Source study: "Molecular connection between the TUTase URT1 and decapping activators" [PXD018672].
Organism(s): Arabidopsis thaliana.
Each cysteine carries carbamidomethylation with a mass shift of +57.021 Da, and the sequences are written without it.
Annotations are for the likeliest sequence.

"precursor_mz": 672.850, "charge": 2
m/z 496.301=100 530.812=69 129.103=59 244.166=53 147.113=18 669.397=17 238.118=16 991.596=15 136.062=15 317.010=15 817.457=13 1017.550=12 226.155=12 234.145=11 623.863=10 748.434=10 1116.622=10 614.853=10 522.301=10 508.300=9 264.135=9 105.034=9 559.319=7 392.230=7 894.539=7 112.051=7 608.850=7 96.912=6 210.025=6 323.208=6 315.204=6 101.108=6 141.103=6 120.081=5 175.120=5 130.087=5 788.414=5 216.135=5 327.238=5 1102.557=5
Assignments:
147.11,y1 +K
244.17,y2 +P
315.20,y3 +A
669.40,y7
894.54,y9 +PK
991.60,y10 +P
496.30,y10++
129.10,y1-H2O
130.09,y1-NH3
226.16,y2-H2O
530.81,y11-H3PO4++
623.86,p-H3PO4++
323.21,internal PPK
101.11,immonium K
Sequences that fit:
- VSS(ph)PPKPVSAAPK 0.95
- VS(ph)SPPKPVSAAPK 0.05
Explained intensity: 63%
Bond coverage: 6 of 12
Organism: Arabidopsis thaliana
Order taken from the database: V1-S3, P5-K6, P7-A10